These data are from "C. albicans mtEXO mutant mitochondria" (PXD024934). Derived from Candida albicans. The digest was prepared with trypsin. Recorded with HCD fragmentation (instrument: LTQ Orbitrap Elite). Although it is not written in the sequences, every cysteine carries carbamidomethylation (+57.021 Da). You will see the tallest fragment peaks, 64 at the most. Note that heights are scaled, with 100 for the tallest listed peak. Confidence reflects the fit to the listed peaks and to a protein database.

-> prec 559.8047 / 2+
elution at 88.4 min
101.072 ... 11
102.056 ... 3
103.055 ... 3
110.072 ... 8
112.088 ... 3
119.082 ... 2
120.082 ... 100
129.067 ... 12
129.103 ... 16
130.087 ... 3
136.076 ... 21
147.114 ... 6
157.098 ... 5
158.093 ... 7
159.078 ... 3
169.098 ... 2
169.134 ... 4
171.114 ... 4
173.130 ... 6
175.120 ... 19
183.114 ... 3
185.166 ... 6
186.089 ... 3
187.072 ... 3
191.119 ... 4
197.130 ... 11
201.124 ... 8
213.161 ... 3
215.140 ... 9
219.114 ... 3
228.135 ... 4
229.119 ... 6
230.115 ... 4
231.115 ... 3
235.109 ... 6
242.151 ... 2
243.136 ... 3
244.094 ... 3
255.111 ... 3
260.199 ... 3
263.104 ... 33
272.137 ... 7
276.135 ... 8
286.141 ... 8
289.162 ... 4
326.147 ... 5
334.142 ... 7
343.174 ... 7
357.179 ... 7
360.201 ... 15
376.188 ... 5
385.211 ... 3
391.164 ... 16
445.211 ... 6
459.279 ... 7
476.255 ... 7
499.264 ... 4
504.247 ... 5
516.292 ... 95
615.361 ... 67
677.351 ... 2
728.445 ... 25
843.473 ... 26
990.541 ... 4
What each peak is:
* 175.120 = y1
* 289.162 = y2
* 360.201 = y3
* 516.292 = y5
* 615.361 = y6
* 728.445 = y7
* 843.473 = y8
* 990.541 = y9
* 129.067 = b2
* 276.135 = b3
* 391.164 = b4
* 504.247 = b5
* 158.093 = y1-17
* 272.137 = y2-17
* 343.174 = y3-17
* 499.264 = y5-17
* 101.072 = a2
* 476.255 = a5
* 129.103 = internal VG-28
* 157.098 = internal VG
* 171.114 = internal VA
* 185.166 = internal LV-28
* 186.089 = internal AN
* 191.119 = internal AF-28
* 201.124 = internal DL-28
* 213.161 = internal LV
* 219.114 = internal AF
* 228.135 = internal GVA
* 229.119 = internal DL
* 235.109 = internal FD-28
* 263.104 = internal FD
* 334.142 = internal AFD
* 376.188 = internal FDL
* 385.211 = internal DLVG
* 112.088 = immonium R-17
* 120.082 = immonium F
Matches: {"GAFDLVGVANR": "very strong"}
Elemental formula: C49H79N15O15; Calculated mass: 1117.5880 Da; Explained intensity: 80%; Cleavages seen: 8 of 10; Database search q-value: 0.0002; Protein's organism: Candida albicans; Neutral mass: 1117.595 Da